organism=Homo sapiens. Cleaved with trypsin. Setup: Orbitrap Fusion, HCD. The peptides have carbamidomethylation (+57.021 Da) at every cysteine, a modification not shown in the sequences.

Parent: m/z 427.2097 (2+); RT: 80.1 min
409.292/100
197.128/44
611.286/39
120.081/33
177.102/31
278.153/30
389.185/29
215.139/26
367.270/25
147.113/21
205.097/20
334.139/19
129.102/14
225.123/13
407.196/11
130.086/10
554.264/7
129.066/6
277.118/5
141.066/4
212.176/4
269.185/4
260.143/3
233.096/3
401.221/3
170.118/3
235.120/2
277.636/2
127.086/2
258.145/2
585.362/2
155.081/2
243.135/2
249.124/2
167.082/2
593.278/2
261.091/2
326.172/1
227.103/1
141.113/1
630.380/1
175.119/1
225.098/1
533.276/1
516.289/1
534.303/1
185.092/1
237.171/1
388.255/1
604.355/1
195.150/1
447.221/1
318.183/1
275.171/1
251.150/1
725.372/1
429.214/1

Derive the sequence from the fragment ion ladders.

Precursor neutral mass is 852.405 Da (m/z 427.2097, charge state 2+).

y-ion series, C-terminus onward, starting at 19.018 (water plus a proton):
y1 147.113: +128.095 = K
y2 278.153: +131.040 = M
y3 407.196: +129.043 = E
y4 554.264: +147.068 = F
y5 611.286: +57.022 = G
The gap from the last y ion to the whole peptide (MH+) is 242.13, which corresponds to perhaps E + L/I, or K + N (order unknown)

Take a proton (1.007) as the start and read the b series from the N-terminus:
b2 243.135: +242.128 = perhaps E + L/I, or K + N (order unknown)
b4 447.221: +204.086 = perhaps F + G (order unknown)
Going from the last b ion to the whole peptide (MH+ minus water): 388.18 = a gap of unknown composition

These steps get as far as (242.128 Da)GFEMK, leaving the gaps open.

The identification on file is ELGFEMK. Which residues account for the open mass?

- EL: calculated 242.127, observed 242.128
Peptide mass: 852.405 Da (calculated).

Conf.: near certain, 99%
Ion assignments:
611.286,y5
120.081,F immonium
177.102,GF-CO internal
278.153,y2
389.185,y3-H2O
215.139,a2
147.113,y1
205.097,GF internal
334.139,GFE internal
129.102,y1-H2O
225.123,b2-H2O
407.196,y3
130.086,y1-NH3
554.264,y4
277.118,FE internal
260.143,y2-H2O
233.096,EM-CO internal
277.636,y4++
243.135,b2
249.124,FE-CO internal
593.278,y5-H2O
261.091,EM internal
447.221,b4
318.183,LGF internal
429.214,b4-H2O